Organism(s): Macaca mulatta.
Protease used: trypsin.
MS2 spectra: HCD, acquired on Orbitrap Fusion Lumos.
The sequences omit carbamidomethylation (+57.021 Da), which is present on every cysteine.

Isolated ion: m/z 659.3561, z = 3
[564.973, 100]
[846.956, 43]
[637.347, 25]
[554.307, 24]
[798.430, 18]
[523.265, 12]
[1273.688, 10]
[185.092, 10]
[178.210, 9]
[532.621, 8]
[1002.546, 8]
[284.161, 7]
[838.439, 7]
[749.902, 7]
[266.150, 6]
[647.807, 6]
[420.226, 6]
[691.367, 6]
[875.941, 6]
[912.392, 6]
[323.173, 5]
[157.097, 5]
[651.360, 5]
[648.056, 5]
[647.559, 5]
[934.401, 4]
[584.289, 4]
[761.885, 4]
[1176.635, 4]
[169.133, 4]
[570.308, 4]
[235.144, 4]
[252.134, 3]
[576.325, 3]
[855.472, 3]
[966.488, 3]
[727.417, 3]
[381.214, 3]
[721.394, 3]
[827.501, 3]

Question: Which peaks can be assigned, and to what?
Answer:
y5 554.31
y6 +H 691.37
y7 +F 838.44
y8 +Q 966.49
y10 +PL 1176.64
y11 +P 1273.69
y11^2 637.35
y13^2 +PA 721.39
y14^2 +G 749.90
y15^2 +P 798.43
y16^2 +P 846.96
y16^3 564.97
b2 +SP 185.09
b3 +V 284.16
b4 +P 381.21
b3-H2O 266.15
a2 157.10
int(PPG) 252.13
int(PGPA) 323.17
int(PPGPA) 420.23

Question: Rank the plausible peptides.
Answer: SPVPPGPAPPLQFHPQGPR
ID confidence: confident, 99%